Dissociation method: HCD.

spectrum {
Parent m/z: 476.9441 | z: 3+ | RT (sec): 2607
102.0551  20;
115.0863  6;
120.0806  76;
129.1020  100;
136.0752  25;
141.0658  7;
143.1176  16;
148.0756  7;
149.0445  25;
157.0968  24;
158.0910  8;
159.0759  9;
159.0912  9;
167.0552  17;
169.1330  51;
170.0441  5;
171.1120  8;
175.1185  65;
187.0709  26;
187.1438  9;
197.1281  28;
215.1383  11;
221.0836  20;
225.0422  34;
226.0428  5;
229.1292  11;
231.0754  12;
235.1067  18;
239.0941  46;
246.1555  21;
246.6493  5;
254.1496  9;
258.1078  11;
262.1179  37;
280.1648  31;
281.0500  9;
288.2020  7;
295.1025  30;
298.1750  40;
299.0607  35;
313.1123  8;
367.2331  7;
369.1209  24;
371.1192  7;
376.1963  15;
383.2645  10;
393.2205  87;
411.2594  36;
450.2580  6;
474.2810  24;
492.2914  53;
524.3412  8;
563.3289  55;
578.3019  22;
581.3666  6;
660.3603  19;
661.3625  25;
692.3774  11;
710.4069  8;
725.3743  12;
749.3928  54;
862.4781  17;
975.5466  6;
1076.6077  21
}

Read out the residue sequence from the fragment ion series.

The neutral mass calculated from the precursor m/z 476.9441 and charge 3+ is 1427.810 Da.

y-ion ladder, read starting at the C-terminus, from H2O plus a proton (19.018):
y1 175.1185: +156.1007 = R
y2 246.1555: +71.0370 = A
y3 393.2205: +147.0650 = F
y4 492.2914: +99.0709 = V
y5 563.3289: +71.0375 = A
y6 692.3774: +129.0485 = E
y7 749.3928: +57.0154 = G
y8 862.4781: +113.0853 = L/I
y10 1076.6077: +214.1296 = maybe L/I + T; order not shown
Step from the final y ion to the whole peptide (MH+): 352.21 = a stretch of undetermined residues

b ions read from the N-terminal end; the starting point is a proton (1.007):
b? 157.0968: +156.0895 = maybe R, or G + V; order not shown
b? 254.1496: +97.0528 = P

Given the precursor mass, the b ion at 254.1496 and the y ion at 1076.6077 break bonds that are 99.07 apart: V

That gives {156.0895}PV{214.1296}LGEAVFAR; these steps do not settle the rest. Read L as L or I.

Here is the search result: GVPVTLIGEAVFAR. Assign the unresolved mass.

156.0895: GV, 156.090 by calculation
214.1296: TL, 214.132 by calculation
Whole peptide: calculated 1427.814 Da, measured 1427.810.

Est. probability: 0.99
What each peak is: 102.06: imm. E, 120.08: imm. F, 129.10: a2, 143.12: int. IG-CO, 157.10: b2, 158.09: y1-NH3, 159.08: int. GE-CO, 169.13: int. VP-CO, 171.11: int. IG, 175.12: y1, 187.07: int. GE, 187.14: int. TL-CO, 197.13: int. VP, 215.14: int. TL, 229.13: y2-NH3, 246.16: y2, 246.65: y4^2+, 254.15: b3, 258.11: int. GEA, 280.16: int. PVT-H2O, 298.18: int. PVT, 376.20: y3-NH3, 393.22: y3, 411.26: int. PVTL, 474.28: y4-H2O, 492.29: y4, 524.34: int. PVTLI, 563.33: y5, 581.37: int. PVTLIG, 692.38: y6, 749.39: y7, 862.48: y8, 1076.61: y10